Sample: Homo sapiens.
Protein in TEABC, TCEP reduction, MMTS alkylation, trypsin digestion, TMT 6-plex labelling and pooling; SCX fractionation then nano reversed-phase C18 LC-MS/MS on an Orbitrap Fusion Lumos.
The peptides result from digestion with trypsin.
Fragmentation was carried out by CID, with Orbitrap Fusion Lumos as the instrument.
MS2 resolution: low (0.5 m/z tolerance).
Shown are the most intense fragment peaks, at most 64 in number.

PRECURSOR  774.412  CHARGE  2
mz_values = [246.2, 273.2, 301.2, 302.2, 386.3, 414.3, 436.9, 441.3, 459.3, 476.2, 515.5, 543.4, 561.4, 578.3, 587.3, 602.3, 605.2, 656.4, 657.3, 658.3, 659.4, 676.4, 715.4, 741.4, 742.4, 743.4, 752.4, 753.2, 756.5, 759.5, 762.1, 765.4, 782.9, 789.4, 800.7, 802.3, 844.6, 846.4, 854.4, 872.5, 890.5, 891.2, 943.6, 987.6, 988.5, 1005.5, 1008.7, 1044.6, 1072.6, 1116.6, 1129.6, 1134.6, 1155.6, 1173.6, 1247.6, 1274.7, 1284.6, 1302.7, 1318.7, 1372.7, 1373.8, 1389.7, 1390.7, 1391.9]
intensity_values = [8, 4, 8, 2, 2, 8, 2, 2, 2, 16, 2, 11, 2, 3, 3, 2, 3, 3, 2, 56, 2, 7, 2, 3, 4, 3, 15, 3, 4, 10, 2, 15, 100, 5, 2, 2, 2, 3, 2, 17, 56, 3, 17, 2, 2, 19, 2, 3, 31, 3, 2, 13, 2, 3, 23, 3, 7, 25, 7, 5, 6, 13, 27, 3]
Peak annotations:
ion	m/z
y2	246.2
y4	476.2
y5	605.2
y6	676.4
y7	789.4
y8	890.5
y9	1005.5
y10	1134.6
y11	1247.6
b1	301.2
b2	414.3
b3	543.4
b4	658.3
b5	759.5
b6	872.5
b7	943.6
b8	1072.6
b9	1173.6
b10	1302.7
b11	1373.8
y4-NH3	459.3
y5-H2O	587.3
y9-H2O	987.6
y10-H2O	1116.6
b5-H2O	741.4
b5-NH3	742.4
b9-H2O	1155.6
b10-H2O	1284.6
a1	273.2
a2	386.3
a3	515.5
a8	1044.6
a10	1274.7
prec-H2O²⁺	765.4
First choice: [TMT6plex]-ALEDTLAETEAR
Match confidence: firm
Runners-up: none
Share of listed intensity explained: 64%; Bond coverage: 11 of 11; Protein's organism: Homo sapiens; Neutral mass: 1546.809 Da; Order taken from the database: none